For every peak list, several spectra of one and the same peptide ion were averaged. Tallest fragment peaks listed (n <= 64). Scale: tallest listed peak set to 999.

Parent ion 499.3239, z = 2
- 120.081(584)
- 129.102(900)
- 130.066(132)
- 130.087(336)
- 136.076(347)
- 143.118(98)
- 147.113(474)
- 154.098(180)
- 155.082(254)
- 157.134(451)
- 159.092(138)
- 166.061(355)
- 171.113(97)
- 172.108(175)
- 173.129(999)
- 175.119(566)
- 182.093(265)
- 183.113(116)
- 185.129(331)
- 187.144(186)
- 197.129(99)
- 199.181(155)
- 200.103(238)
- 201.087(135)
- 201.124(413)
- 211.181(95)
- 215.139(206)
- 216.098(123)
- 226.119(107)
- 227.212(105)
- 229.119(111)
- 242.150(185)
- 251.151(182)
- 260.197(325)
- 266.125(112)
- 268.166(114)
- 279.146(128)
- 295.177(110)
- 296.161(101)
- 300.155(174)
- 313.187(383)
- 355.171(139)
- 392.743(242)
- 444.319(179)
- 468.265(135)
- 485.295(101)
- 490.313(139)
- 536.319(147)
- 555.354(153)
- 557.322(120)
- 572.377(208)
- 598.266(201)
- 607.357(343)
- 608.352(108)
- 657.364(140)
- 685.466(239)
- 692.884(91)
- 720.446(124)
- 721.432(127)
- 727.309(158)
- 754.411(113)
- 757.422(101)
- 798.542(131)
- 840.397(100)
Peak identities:
m/z 129.102: y1-H2O
m/z 147.113: y1
m/z 313.187: b3
m/z 607.357: b6-H2O
m/z 130.087: y1-NH3
m/z 260.197: y2
m/z 182.093: b2-H2O
m/z 685.466: y6
m/z 200.103: b2
m/z 572.377: y5
m/z 444.319: y4
m/z 172.108: a2
m/z 555.354: y5-NH3
m/z 536.319: b5-H2O
m/z 798.542: y7
m/z 721.432: b7-NH3
m/z 720.446: b7-H2O
m/z 295.177: b3-H2O
m/z 608.352: b6-H2O 13C
m/z 296.161: b3-NH3
Best hit: QAIIQAIIK - 0.99
PTMs: none; Elemental formula: C46H84N12O12; Share of listed intensity explained: 36%; Bond coverage: 6 of 8; Source protein: Blue light- and temperature-regulated antirepressor BluF (bluF, P75990); Taxon: Escherichia coli; Stretches of unproven order: Q1-A2, A6-I7

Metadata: The sample under study is from Escherichia coli. Which fragmentation method? HCD.